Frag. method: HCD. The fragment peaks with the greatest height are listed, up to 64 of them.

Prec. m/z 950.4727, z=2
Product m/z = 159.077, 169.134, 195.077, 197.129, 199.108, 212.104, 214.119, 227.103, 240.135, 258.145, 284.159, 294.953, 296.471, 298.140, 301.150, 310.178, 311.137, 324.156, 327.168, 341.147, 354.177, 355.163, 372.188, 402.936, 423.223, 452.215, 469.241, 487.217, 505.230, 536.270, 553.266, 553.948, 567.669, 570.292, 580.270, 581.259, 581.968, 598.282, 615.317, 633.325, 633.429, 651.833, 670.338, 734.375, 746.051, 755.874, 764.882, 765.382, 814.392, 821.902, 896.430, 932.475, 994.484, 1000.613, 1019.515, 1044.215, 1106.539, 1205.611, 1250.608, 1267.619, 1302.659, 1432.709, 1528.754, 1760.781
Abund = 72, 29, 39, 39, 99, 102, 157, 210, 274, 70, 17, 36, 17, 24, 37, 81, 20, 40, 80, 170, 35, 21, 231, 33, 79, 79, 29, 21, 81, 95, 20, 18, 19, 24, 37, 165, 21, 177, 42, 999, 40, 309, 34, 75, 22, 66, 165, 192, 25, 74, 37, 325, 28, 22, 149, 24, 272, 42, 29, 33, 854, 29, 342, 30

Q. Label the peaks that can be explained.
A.
310.18,y2 +YK
536.27,y4 +PE
633.33,y5 +P
734.38,y6 +T
932.48,y8 +PT
1019.52,y9 +S
1106.54,y10 +S
1205.61,y11 +V
1302.66,y12 +P
651.83,y12^2
1528.75,y14 +PE
764.88,y14^2
821.90,y15^2 +N
159.08,b2 +AS
258.15,b3 +V
372.19,b4 +N
469.24,b5 +P
598.28,b6 +E
1267.62,b13
615.32,y5-H2O
755.87,y14-H2O^2
240.14,b3-H2O
354.18,b4-H2O
355.16,b4-NH3
452.22,b5-NH3
580.27,b6-H2O
581.26,b6-NH3
570.29,a6
169.13,int. PV-CO
197.13,int. PV
199.11,int. PT
212.10,int. NP
214.12,int. VN
227.10,int. PE
284.16,int. PVS
301.15,int. SVN
324.16,int. PEP
341.15,int. NPE
423.22,int. PEPV
487.22,int. PPEY
765.38,y14^2 13C

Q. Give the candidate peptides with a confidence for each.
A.
  ASVNPEPVSSPTTPPEYK: 0.99

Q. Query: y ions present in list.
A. y2, y4, y5, y6, y8, y9, y10, y11, y12, y14 and y15.

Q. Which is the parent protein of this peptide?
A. Cerebellar degeneration-related protein 2 (CDR2, Q01850), residues 406 to 423.

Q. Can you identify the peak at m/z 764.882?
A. Identity of m/z 764.882: y14^2 - the last 14 residues (PEPVSSPTTPPEYK), charge 2+.